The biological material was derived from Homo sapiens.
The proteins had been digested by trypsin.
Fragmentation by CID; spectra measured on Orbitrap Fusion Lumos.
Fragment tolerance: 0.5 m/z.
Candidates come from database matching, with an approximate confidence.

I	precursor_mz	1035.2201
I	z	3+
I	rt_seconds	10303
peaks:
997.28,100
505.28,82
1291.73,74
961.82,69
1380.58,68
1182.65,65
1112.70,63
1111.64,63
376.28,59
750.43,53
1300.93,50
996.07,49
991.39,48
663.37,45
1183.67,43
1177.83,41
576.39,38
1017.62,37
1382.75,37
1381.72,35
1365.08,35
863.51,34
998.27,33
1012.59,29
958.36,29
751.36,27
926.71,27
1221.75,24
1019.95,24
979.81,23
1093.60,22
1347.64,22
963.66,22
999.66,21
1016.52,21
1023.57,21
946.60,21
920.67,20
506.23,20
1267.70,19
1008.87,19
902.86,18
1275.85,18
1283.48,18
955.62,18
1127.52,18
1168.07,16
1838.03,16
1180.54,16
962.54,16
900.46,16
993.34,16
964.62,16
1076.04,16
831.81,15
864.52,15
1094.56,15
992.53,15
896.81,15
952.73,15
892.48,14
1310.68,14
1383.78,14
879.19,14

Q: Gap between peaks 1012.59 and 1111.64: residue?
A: It works out to 99.05, which fits valine (V) (residue mass 99.07).

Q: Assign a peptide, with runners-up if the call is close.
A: DLVLLSEIEVAQANDIISSTEISSAEK(+229.16)
Certainty: 99%
Also possible: none

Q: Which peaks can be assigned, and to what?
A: y_1 376.28, y_2 505.28, y_2 isotope 506.23, y_3 576.39, y_4 663.37, y_5 750.43, y_5 isotope 751.36, y_6 863.51, y_6 isotope 864.52, y_16-18^2+ 952.73, y_16^2+ 961.82, b_18^2+ 962.54, y_7 992.53, y_17^2+ 997.28, b_9 1012.59, y_8 1093.60, y_8 isotope 1094.56, b_10 1111.64, y_20^2+ 1168.07, b_22^2+ 1177.83, y_9 1180.54, b_11 1182.65, b_11 isotope 1183.67, y_10 1267.70, y_22^2+ 1275.85, b_12 1310.68, b_26^2+ 1365.08, y_11 1380.58